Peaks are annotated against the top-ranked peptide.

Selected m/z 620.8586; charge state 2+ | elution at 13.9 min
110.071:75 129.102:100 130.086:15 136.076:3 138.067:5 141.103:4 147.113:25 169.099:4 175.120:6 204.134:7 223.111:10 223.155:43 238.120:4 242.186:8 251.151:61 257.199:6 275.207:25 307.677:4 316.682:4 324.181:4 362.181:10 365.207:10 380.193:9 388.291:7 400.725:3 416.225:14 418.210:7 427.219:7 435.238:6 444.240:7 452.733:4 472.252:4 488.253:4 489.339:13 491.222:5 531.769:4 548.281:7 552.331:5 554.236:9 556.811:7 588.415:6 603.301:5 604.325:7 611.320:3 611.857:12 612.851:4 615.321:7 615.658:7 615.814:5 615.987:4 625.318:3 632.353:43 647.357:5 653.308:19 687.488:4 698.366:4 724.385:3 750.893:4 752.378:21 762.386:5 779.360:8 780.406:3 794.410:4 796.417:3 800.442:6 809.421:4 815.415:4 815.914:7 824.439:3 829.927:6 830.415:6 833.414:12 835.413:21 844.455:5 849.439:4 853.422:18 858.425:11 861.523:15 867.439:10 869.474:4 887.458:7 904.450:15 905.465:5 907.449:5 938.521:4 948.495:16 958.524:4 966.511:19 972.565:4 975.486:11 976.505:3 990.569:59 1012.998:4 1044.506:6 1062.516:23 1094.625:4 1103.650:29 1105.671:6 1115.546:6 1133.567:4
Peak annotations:
ion	m/z
y1	147.113
y2	275.207
y3	388.291
y4	489.339
y5	588.415
y6	687.488
y7	861.523
y8	990.569
y9	1103.650
y9 2+	552.331
b2	251.151
b3	380.193
b4	554.236
b5	653.308
b6	752.378
b7	853.422
b7 2+	427.219
b8	966.511
y1-H2O	129.102
y1-NH3	130.086
y2-H2O	257.199
y8-H2O	972.565
b3-H2O	362.181
b7-H2O	835.413
b7-H2O 2+	418.210
b8-H2O	948.495
a2	223.155
a5	625.318
a6	724.385
precursor-H2O 2+	611.857
internal LK	242.186
immonium H	110.071
Leading candidate: HLEC[+71.0371]VVTLKK (90%)
Modified residues: propionamide on C4 | Chemical formula: C55H97N15O15S | Calculated mass: 1239.7009 Da | Precursor error: +1.4 ppm | Bond coverage: 9 of 9 | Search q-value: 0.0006 | Protein's organism: Akkermansia muciniphila | Stretches of unproven order: none

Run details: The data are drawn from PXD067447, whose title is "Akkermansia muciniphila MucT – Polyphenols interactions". Sample origin: Akkermansia muciniphila ATCC BAA-835. The sample: strain: MucT (ATCC BAA-835); material: cells; medium: basal medium; treatment: vehicle control; time: 12 h. Proteolysis: trypsin. Note that the data were acquired on Orbitrap Exploris 480 with HCD fragmentation.